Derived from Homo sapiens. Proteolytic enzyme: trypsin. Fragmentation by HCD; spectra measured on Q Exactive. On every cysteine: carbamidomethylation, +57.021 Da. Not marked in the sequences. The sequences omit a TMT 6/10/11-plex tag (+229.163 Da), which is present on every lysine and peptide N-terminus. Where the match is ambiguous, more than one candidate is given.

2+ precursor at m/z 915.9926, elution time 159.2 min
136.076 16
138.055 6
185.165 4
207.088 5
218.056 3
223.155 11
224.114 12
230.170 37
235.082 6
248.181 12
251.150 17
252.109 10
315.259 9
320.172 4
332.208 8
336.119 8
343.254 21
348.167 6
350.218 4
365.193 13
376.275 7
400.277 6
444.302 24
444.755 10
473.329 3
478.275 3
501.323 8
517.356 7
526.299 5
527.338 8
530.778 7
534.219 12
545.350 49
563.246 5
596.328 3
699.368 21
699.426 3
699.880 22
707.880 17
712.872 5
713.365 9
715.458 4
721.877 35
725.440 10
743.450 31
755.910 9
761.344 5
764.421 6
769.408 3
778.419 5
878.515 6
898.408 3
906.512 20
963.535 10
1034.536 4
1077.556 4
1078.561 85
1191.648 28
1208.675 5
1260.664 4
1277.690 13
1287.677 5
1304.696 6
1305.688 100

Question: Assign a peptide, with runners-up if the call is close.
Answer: LTTPTYGDLNHLVSA
Est. probability: 0.99

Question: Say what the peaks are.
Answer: 526.299 is y5, 343.254 is b1, 444.302 is b2, 545.350 is b3, 743.450 is b5, 906.512 is b6, 963.535 is b7, 1078.561 is b8, 1191.648 is b9, 1305.688 is b10, 721.877 is b11 2+, 778.419 is b12 2+, 527.338 is b3-H2O, 725.440 is b5-H2O, 1287.677 is b10-H2O, 712.872 is b11-H2O 2+, 713.365 is b11-NH3 2+, 769.408 is b12-H2O 2+, 315.259 is a1, 517.356 is a3, 715.458 is a5, 878.515 is a6, 1277.690 is a10, 223.155 is internal HL-CO, 224.114 is internal NH-CO, 251.150 is internal HL, 252.109 is internal NH, 336.119 is internal YGD, 350.218 is internal HLV, 365.193 is internal LNH, 478.275 is internal LNHL, 534.219 is internal PTYGD, 136.076 is immonium Y, 230.170 is cleaved tag

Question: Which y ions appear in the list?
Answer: y5.

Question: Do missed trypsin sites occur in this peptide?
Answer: No missed cleavages.

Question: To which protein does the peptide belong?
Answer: Tubulin beta-4A chain (TUBB4A, P04350), residues 217 to 231 (other genes whose proteins hold it: 5).